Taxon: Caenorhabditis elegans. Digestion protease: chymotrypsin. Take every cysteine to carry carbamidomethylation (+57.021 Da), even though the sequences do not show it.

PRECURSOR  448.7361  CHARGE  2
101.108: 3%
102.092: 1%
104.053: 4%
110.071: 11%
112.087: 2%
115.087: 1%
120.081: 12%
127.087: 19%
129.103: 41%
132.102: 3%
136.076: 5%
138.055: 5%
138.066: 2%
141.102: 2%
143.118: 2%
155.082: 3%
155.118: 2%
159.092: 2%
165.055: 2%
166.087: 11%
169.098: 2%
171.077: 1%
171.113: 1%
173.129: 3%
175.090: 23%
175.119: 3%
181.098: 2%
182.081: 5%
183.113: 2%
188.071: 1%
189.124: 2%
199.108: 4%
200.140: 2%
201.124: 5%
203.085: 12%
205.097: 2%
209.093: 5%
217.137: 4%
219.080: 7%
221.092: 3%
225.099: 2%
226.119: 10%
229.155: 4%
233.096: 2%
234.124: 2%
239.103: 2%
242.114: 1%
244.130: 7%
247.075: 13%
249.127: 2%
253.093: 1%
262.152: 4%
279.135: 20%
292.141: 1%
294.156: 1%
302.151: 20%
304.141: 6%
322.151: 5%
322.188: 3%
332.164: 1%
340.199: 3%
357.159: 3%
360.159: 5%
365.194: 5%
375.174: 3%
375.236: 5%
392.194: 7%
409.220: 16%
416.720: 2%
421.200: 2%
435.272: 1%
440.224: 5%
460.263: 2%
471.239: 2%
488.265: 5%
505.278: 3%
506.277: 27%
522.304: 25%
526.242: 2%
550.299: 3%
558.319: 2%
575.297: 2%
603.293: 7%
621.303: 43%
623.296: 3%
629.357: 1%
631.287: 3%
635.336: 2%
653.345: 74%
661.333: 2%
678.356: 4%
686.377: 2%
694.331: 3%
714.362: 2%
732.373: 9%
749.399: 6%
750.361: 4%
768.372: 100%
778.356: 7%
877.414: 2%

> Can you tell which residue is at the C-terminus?
Phenylalanine, written F.

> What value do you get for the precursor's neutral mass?
895.458 Da, where the mass equals 2 times (m/z − 1.00728).

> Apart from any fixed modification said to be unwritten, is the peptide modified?
None to report.

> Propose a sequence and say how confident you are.
KDMLSRF
Confidence: high, 99%

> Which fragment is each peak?
101.108	a1
104.053	imm. M
112.087	imm. R-NH3
120.081	imm. F
166.087	y1
173.129	int LS-CO
183.113	int LS-H2O
201.124	int LS
219.080	int DM-CO
226.119	b2-H2O
244.130	b2
247.075	int DM
322.188	y2
332.164	int MLS
357.159	b3-H2O
360.159	int DML
375.174	b3
392.194	y3-NH3
409.220	y3
440.224	precursor-NH3^2
488.265	int MLSR
505.278	y4-NH3
522.304	y4
635.336	y5-H2O
653.345	y5
714.362	b6-NH3
750.361	y6-H2O
768.372	y6

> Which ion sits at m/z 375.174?
The peak at m/z 375.174 belongs to b3, i.e. the first 3 residues (KDM), charge 1+.

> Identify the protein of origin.
alanine transaminase (C32F10.8, O01685), residues 486 to 492.